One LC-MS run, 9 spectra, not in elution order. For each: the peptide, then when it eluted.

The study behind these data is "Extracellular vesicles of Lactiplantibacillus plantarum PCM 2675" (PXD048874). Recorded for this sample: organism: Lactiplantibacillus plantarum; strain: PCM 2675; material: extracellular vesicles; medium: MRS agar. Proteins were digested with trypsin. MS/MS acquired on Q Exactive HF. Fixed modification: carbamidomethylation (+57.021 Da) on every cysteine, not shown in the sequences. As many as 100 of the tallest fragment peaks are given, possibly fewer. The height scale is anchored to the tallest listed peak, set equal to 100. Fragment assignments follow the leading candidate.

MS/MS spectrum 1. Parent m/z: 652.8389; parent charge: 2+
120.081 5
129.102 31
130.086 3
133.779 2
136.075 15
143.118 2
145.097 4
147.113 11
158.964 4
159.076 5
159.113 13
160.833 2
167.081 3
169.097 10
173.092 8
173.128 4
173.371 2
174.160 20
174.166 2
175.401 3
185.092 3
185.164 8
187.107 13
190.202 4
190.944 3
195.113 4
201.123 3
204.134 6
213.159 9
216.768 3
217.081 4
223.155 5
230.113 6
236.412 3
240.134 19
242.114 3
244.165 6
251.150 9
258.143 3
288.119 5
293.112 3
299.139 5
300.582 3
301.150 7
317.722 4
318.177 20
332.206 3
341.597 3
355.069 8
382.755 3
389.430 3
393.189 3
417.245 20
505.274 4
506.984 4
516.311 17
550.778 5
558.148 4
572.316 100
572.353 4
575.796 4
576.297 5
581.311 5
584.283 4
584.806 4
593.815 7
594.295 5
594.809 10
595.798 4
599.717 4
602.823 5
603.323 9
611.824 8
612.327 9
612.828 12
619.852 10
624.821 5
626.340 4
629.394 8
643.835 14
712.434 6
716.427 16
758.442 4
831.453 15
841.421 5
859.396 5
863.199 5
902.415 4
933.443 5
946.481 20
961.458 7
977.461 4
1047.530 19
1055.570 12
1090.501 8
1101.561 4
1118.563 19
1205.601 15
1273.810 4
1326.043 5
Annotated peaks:
| m/z | ion |
|---|---|
| 147.113 | y1 |
| 204.134 | y2 |
| 318.177 | y3 |
| 417.245 | y4 |
| 516.311 | y5 |
| 629.394 | y6 |
| 716.427 | y7 |
| 831.453 | y8 |
| 946.481 | y9 |
| 1047.530 | y10 |
| 1118.563 | y11 |
| 1205.601 | y12 |
| 187.107 | b2 |
| 258.143 | b3 |
| 129.102 | y1-H2O |
| 130.086 | y1-NH3 |
| 301.150 | y3-NH3 |
| 550.778 | y11-H2O²⁺ |
| 594.295 | y12-H2O²⁺ |
| 169.097 | b2-H2O |
| 240.134 | b3-H2O |
| 159.113 | a2 |
| 643.835 | precursor-H2O²⁺ |
| 288.119 | ATD internal |
Shortlist:
1. VSATDDSIVVNGK 0.99
Recorded at 41.1 min

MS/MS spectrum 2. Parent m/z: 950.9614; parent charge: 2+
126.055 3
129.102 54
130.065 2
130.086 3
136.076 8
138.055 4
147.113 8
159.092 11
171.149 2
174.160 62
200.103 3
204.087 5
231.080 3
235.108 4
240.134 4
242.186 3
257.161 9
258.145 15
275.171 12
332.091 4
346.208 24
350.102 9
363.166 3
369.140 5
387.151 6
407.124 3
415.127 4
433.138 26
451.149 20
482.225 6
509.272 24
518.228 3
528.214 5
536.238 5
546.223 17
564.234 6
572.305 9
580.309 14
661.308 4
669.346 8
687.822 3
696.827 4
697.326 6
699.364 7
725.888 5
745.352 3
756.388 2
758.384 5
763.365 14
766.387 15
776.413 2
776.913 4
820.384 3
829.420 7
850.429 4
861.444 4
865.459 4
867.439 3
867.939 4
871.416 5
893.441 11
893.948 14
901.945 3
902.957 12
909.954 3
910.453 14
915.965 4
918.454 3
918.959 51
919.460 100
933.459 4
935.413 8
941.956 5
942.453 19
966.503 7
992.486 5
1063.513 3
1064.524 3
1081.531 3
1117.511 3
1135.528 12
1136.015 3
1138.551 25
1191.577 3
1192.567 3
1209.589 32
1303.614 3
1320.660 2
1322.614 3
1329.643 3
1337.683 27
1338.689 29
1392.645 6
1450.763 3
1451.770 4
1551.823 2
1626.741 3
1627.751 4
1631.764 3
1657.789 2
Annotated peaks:
| m/z | ion |
|---|---|
| 147.113 | y1 |
| 275.171 | y2 |
| 346.208 | y3 |
| 509.272 | y4 |
| 580.309 | y5 |
| 766.387 | y6 |
| 865.459 | y7 |
| 966.503 | y8 |
| 1081.531 | y9 |
| 1138.551 | y10 |
| 1209.589 | y11 |
| 1337.683 | y12 |
| 669.346 | y12²⁺ |
| 1450.763 | y13 |
| 725.888 | y13²⁺ |
| 1551.823 | y14 |
| 776.413 | y14²⁺ |
| 893.441 | y16²⁺ |
| 350.102 | b3 |
| 451.149 | b4 |
| 564.234 | b5 |
| 763.365 | b7 |
| 820.384 | b8 |
| 935.413 | b9 |
| 1135.528 | b11 |
| 661.308 | b12²⁺ |
| 1392.645 | b13 |
| 696.827 | b13²⁺ |
| 1626.741 | b15 |
| 129.102 | y1-H2O |
| 130.086 | y1-NH3 |
| 257.161 | y2-H2O |
| 258.145 | y2-NH3 |
| 1063.513 | y9-H2O |
| 1191.577 | y11-H2O |
| 1192.567 | y11-NH3 |
| 1320.660 | y12-NH3 |
| 861.444 | y16-CH4SO²⁺ |
| 332.091 | b3-H2O |
| 387.151 | b4-CH4SO |
| 433.138 | b4-H2O |
| 546.223 | b5-H2O |
| 699.364 | b7-CH4SO |
| 745.352 | b7-H2O |
| 756.388 | b8-CH4SO |
| 871.416 | b9-CH4SO |
| 1117.511 | b11-H2O |
| 687.822 | b13-H2O²⁺ |
| 536.238 | a5 |
| 918.959 | precursor-CH4SO²⁺ |
| 941.956 | precursor-H2O²⁺ |
| 942.453 | precursor-NH3²⁺ |
| 200.103 | AQ internal |
| 235.108 | AY internal |
| 242.186 | IK internal |
| 363.166 | YAQ internal |
| 136.076 | imm Y |
| 159.092 | imm W |
| 697.326 | b13²⁺ iso1 |
| 776.913 | y14²⁺ iso1 |
| 893.948 | y16²⁺ iso1 |
| 919.460 | precursor-CH4SO²⁺ iso1 |
| 1064.524 | y9-H2O iso1 |
| 1338.689 | y12 iso1 |
| 1451.770 | y13 iso1 |
| 1627.751 | b15 iso1 |
Shortlist:
1. DSM(ox)TIKAGDTVWAYAQK 0.99
Recorded at 51.4 min

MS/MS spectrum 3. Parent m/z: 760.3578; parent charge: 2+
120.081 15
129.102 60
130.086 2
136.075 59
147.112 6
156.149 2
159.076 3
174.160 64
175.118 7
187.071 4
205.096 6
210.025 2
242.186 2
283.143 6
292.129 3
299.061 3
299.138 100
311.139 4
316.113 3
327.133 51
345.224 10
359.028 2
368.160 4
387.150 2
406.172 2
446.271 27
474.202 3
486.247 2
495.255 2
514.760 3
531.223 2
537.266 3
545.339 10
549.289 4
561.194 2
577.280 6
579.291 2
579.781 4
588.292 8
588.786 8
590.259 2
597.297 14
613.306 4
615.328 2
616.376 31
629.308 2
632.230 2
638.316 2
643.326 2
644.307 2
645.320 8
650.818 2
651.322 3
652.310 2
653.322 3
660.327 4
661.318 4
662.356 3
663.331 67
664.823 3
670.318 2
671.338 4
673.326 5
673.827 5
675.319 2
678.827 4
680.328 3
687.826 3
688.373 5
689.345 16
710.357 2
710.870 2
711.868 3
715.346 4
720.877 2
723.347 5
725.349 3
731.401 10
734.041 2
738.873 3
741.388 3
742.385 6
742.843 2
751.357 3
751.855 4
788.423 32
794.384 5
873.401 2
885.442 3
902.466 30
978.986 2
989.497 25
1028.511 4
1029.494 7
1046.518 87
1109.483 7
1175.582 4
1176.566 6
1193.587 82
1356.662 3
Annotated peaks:
| m/z | ion |
|---|---|
| 175.118 | y1 |
| 345.224 | y3 |
| 545.339 | y5 |
| 616.376 | y6 |
| 731.401 | y7 |
| 788.423 | y8 |
| 902.466 | y9 |
| 989.497 | y10 |
| 495.255 | y10²⁺ |
| 1046.518 | y11 |
| 1193.587 | y12 |
| 597.297 | y12²⁺ |
| 1356.662 | y13 |
| 678.827 | y13²⁺ |
| 327.133 | b2 |
| 474.202 | b3 |
| 531.223 | b4 |
| 885.442 | y9-NH3 |
| 486.247 | y10-H2O²⁺ |
| 1028.511 | y11-H2O |
| 1029.494 | y11-NH3 |
| 514.760 | y11-H2O²⁺ |
| 1175.582 | y12-H2O |
| 1176.566 | y12-NH3 |
| 588.292 | y12-H2O²⁺ |
| 588.786 | y12-NH3²⁺ |
| 670.318 | y13-NH3²⁺ |
| 299.138 | a2 |
| 751.357 | precursor-H2O²⁺ |
| 159.076 | DA-CO internal |
| 187.071 | DA internal |
| 205.096 | FG internal |
| 283.143 | YF-CO internal |
| 292.129 | FGS internal |
| 311.139 | YF internal |
| 368.160 | YFG internal |
| 406.172 | FGSN internal |
| 120.081 | imm F |
| 136.075 | imm Y |
| 751.855 | precursor-H2O²⁺ iso1 |
Shortlist:
1. YYFGSNGDAISGLR 0.90
Recorded at 54.1 min

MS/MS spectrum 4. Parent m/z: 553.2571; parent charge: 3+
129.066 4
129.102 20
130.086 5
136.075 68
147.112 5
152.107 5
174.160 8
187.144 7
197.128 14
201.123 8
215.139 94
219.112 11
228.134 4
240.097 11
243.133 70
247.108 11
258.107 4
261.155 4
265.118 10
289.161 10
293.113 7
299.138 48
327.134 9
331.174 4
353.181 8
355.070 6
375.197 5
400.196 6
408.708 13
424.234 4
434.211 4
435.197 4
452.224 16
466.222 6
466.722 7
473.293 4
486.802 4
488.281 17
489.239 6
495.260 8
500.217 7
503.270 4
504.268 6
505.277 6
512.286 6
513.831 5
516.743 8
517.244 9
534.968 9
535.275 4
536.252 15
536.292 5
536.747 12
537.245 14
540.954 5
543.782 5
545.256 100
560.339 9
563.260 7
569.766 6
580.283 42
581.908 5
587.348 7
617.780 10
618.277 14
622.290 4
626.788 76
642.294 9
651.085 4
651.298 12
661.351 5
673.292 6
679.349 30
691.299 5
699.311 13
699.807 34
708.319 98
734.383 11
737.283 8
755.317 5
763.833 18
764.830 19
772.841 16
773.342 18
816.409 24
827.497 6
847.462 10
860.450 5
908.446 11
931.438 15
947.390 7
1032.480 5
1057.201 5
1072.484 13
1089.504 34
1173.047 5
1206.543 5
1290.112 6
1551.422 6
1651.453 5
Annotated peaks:
| m/z | ion |
|---|---|
| 289.161 | y2 |
| 452.224 | y3 |
| 580.283 | y4 |
| 679.349 | y5 |
| 816.409 | y6 |
| 408.708 | y6²⁺ |
| 931.438 | y7 |
| 466.222 | y7²⁺ |
| 1032.480 | y8 |
| 516.743 | y8²⁺ |
| 1089.504 | y9 |
| 545.256 | y9²⁺ |
| 626.788 | y10²⁺ |
| 708.319 | y11²⁺ |
| 772.841 | y12²⁺ |
| 243.133 | b2 |
| 1206.543 | b10 |
| 434.211 | y3-H2O |
| 435.197 | y3-NH3 |
| 563.260 | y4-NH3 |
| 400.196 | y6-NH3²⁺ |
| 1072.484 | y9-NH3 |
| 536.252 | y9-H2O²⁺ |
| 536.747 | y9-NH3²⁺ |
| 617.780 | y10-H2O²⁺ |
| 618.277 | y10-NH3²⁺ |
| 699.311 | y11-H2O²⁺ |
| 699.807 | y11-NH3²⁺ |
| 763.833 | y12-H2O²⁺ |
| 215.139 | a2 |
| 228.134 | VQ internal |
| 265.118 | EY-CO internal |
| 293.113 | EY internal |
| 299.138 | YY-CO internal |
| 327.134 | YY internal |
| 136.075 | imm Y |
| 466.722 | y7²⁺ iso1 |
| 517.244 | y8²⁺ iso1 |
| 537.245 | y9-NH3²⁺ iso1 |
| 773.342 | y12²⁺ iso1 |
Shortlist:
1. LEYYGTDHVQYRN 0.99
Recorded at 39.4 min

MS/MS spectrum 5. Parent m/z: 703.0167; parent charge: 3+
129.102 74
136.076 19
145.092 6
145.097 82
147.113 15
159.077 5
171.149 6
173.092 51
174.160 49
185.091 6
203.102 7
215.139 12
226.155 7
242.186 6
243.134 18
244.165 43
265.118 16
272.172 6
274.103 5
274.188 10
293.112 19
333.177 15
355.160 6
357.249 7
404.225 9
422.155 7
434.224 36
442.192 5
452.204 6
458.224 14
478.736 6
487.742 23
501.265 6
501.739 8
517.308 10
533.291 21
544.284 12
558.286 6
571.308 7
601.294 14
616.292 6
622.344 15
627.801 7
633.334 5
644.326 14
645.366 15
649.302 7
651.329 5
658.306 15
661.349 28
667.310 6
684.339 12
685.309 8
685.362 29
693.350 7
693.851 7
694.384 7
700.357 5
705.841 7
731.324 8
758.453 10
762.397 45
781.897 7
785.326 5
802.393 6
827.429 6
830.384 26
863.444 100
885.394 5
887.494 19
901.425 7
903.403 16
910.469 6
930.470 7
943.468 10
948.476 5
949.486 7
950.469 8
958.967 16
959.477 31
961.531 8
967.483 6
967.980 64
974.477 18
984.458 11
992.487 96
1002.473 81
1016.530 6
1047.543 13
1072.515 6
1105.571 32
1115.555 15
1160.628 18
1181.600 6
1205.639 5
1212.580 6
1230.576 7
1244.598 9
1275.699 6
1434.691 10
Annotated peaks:
| m/z | ion |
|---|---|
| 147.113 | y1 |
| 333.177 | y3 |
| 434.224 | y4 |
| 533.291 | y5 |
| 661.349 | y6 |
| 762.397 | y7 |
| 863.444 | y8 |
| 992.487 | y9 |
| 1105.571 | y10 |
| 1434.691 | y13 |
| 781.897 | y14²⁺ |
| 910.469 | y17²⁺ |
| 967.980 | y18²⁺ |
| 173.092 | b2 |
| 903.403 | b9 |
| 452.204 | b9²⁺ |
| 1002.473 | b10 |
| 501.739 | b10²⁺ |
| 1115.555 | b11 |
| 558.286 | b11²⁺ |
| 1244.598 | b12 |
| 129.102 | y1-H2O |
| 644.326 | y6-NH3 |
| 974.477 | y9-H2O |
| 487.742 | y9-H2O²⁺ |
| 544.284 | y10-H2O²⁺ |
| 651.329 | y12-H2O²⁺ |
| 958.967 | y18-H2O²⁺ |
| 885.394 | b9-H2O |
| 984.458 | b10-H2O |
| 145.097 | a2 |
| 159.077 | GT internal |
| 185.091 | TT-H2O internal |
| 203.102 | TT internal |
| 215.139 | IE-CO internal |
| 243.134 | IE internal |
| 274.103 | N(deam)GT internal |
| 458.224 | VKDD internal |
Shortlist:
1. TAN(deam)GTVKDDVIETTQVTGEK 0.98
Recorded at 45.9 min

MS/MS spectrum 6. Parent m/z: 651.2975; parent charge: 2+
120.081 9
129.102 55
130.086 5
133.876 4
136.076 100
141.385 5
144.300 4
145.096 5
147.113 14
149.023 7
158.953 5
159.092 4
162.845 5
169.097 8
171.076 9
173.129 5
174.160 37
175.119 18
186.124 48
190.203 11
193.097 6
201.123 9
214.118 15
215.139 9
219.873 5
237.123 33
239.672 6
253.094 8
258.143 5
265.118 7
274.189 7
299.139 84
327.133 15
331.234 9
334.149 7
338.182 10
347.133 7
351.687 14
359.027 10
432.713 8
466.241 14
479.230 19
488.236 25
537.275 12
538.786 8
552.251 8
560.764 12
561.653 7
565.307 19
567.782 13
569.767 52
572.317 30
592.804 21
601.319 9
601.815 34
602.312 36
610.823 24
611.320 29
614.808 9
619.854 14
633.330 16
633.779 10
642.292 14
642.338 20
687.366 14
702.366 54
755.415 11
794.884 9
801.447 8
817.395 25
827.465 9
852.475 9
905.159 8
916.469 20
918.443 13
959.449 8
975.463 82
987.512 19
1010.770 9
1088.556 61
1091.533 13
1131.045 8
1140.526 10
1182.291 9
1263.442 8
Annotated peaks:
| m/z | ion |
|---|---|
| 175.119 | y1 |
| 338.182 | y2 |
| 466.241 | y3 |
| 565.307 | y4 |
| 702.366 | y5 |
| 351.687 | y5²⁺ |
| 817.395 | y6 |
| 918.443 | y7 |
| 975.463 | y8 |
| 488.236 | y8²⁺ |
| 569.767 | y9²⁺ |
| 327.133 | b2 |
| 479.230 | y8-H2O²⁺ |
| 560.764 | y9-H2O²⁺ |
| 299.139 | a2 |
| 642.292 | precursor-H2O²⁺ |
| 136.076 | imm Y |
Shortlist:
1. YYGTDHVQYR 0.99
Recorded at 40.6 min

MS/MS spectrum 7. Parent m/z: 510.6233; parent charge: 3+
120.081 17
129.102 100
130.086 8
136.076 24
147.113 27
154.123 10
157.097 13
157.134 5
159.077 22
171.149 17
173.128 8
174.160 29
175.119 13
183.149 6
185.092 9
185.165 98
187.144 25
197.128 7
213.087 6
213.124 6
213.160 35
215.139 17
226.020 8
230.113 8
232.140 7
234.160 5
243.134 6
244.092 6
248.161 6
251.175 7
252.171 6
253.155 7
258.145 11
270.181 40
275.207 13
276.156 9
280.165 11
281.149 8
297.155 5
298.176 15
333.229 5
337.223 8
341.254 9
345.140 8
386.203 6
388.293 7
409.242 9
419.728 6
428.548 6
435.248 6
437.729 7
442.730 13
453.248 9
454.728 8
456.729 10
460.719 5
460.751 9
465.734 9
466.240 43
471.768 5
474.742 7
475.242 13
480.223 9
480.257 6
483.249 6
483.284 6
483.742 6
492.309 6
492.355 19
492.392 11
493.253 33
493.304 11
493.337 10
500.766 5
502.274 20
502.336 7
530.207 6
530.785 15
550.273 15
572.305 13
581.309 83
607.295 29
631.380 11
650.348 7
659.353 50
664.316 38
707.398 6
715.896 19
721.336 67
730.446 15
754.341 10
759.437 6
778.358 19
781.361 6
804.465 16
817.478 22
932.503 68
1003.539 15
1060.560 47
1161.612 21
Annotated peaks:
| m/z | ion |
|---|---|
| 147.113 | y1 |
| 275.207 | y2 |
| 388.293 | y3 |
| 502.336 | y4 |
| 631.380 | y5 |
| 730.446 | y6 |
| 817.478 | y7 |
| 409.242 | y7²⁺ |
| 932.503 | y8 |
| 1003.539 | y9 |
| 502.274 | y9²⁺ |
| 1060.560 | y10 |
| 530.785 | y10²⁺ |
| 1161.612 | y11 |
| 581.309 | y11²⁺ |
| 659.353 | y13²⁺ |
| 715.896 | y14²⁺ |
| 213.160 | b2 |
| 270.181 | b3 |
| 129.102 | y1-H2O |
| 130.086 | y1-NH3 |
| 572.305 | y11-H2O²⁺ |
| 650.348 | y13-H2O²⁺ |
| 252.171 | b3-H2O |
| 185.165 | a2 |
| 230.113 | TGA internal |
| 244.092 | GAN(deam) internal |
| 258.145 | GVT internal |
| 345.140 | TGAN(deam) internal |
Shortlist:
1. VLGVTGAN(deam)SVENIKK 0.99
Recorded at 42.4 min

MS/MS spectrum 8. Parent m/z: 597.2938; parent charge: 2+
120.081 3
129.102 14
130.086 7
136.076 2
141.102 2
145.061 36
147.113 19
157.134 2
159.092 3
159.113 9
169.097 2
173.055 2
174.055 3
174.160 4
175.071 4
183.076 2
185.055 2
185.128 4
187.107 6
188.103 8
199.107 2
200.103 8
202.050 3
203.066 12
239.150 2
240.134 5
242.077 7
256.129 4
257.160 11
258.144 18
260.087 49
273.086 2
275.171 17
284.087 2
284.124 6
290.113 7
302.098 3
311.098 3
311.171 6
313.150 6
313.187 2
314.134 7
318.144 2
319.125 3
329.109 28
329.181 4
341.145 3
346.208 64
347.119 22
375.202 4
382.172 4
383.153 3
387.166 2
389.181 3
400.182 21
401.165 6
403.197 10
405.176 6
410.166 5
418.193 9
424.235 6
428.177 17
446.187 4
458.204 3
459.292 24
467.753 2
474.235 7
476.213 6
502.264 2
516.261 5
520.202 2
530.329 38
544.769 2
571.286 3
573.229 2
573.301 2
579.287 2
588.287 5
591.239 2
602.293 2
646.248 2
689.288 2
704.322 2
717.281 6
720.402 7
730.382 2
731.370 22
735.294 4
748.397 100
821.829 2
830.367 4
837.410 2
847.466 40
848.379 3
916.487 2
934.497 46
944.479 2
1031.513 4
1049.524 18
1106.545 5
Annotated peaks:
| m/z | ion |
|---|---|
| 147.113 | y1 |
| 275.171 | y2 |
| 346.208 | y3 |
| 459.292 | y4 |
| 530.329 | y5 |
| 748.397 | y6 |
| 847.466 | y7 |
| 424.235 | y7²⁺ |
| 934.497 | y8 |
| 467.753 | y8²⁺ |
| 1049.524 | y9 |
| 1106.545 | y10 |
| 145.061 | b2 |
| 260.087 | b3 |
| 347.119 | b4 |
| 446.187 | b5 |
| 735.294 | b7 |
| 848.379 | b8 |
| 129.102 | y1-H2O |
| 130.086 | y1-NH3 |
| 257.160 | y2-H2O |
| 258.144 | y2-NH3 |
| 329.181 | y3-NH3 |
| 731.370 | y6-NH3 |
| 916.487 | y8-H2O |
| 1031.513 | y9-H2O |
| 516.261 | y9-H2O²⁺ |
| 544.769 | y10-H2O²⁺ |
| 242.077 | b3-H2O |
| 329.109 | b4-H2O |
| 428.177 | b5-H2O |
| 646.248 | b6-H2O |
| 717.281 | b7-H2O |
| 830.367 | b8-H2O |
| 319.125 | a4 |
| 418.193 | a5 |
| 588.287 | precursor-H2O²⁺ |
| 157.134 | AI-CO internal |
| 159.113 | SV-CO internal |
| 169.097 | SV-H2O internal |
| 173.055 | GD internal |
| 175.071 | DS-CO internal |
| 185.055 | DS-H2O internal |
| 185.128 | AI internal |
| 187.107 | SV internal |
| 200.103 | AQ internal |
| 203.066 | DS internal |
| 290.113 | W(diox)A internal |
| 313.187 | IAQ internal |
| 318.144 | VW(diox) internal |
| 387.166 | SVW(diox)-H2O internal |
| 389.181 | VW(diox)A internal |
| 403.197 | W(diox)AI internal |
| 405.176 | SVW(diox) internal |
| 474.235 | W(diox)AIA internal |
| 476.213 | SVW(diox)A internal |
| 502.264 | VW(diox)AI internal |
| 520.202 | DSVW(diox) internal |
| 159.092 | imm W |
Shortlist:
1. SGDSVW(diox)AIAQK 0.90
Recorded at 45.5 min

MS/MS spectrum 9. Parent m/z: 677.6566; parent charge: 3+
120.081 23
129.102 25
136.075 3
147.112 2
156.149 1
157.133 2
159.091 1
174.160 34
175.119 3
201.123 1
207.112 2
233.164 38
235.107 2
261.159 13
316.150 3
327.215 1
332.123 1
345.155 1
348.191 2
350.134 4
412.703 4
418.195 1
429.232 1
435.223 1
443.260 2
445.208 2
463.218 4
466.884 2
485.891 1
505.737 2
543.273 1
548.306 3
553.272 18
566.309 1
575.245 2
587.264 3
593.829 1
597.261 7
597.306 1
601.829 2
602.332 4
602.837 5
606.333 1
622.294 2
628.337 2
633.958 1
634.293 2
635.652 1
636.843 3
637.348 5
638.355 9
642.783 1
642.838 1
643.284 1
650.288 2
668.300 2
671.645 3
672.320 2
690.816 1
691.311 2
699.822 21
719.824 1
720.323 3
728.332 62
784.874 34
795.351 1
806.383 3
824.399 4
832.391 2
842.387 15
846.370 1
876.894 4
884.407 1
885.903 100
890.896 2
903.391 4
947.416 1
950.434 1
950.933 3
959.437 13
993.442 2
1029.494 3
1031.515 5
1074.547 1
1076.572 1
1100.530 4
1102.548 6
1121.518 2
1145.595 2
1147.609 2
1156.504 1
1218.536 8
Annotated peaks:
| m/z | ion |
|---|---|
| 175.119 | y1 |
| 553.272 | y5 |
| 668.300 | y6 |
| 824.399 | y7 |
| 412.703 | y7²⁺ |
| 505.737 | y9²⁺ |
| 587.264 | y10²⁺ |
| 699.822 | y12²⁺ |
| 728.332 | y13²⁺ |
| 784.874 | y14²⁺ |
| 842.387 | y15²⁺ |
| 885.903 | y16²⁺ |
| 959.437 | y17²⁺ |
| 261.159 | b2 |
| 348.191 | b3 |
| 463.218 | b4 |
| 650.288 | y6-H2O |
| 806.383 | y7-H2O |
| 993.442 | y9-NH3 |
| 1156.504 | y10-NH3 |
| 642.783 | y11-NH3²⁺ |
| 690.816 | y12-H2O²⁺ |
| 691.311 | y12-NH3²⁺ |
| 719.824 | y13-NH3²⁺ |
| 876.894 | y16-H2O²⁺ |
| 950.434 | y17-H2O²⁺ |
| 950.933 | y17-NH3²⁺ |
| 445.208 | b4-H2O |
| 233.164 | a2 |
| 435.223 | a4 |
| 671.645 | precursor-H2O³⁺ |
| 207.112 | FS-CO internal |
| 235.107 | FS internal |
| 316.150 | SDL internal |
| 332.123 | FSD-H2O internal |
| 350.134 | FSD internal |
| 575.245 | PQYAD internal |
| 120.081 | imm F |
| 136.075 | imm Y |
| 643.284 | y11-NH3²⁺ iso1 |
Shortlist:
1. LFSDLGPQYADRN(deam)GGYTR 0.99
Recorded at 52.4 min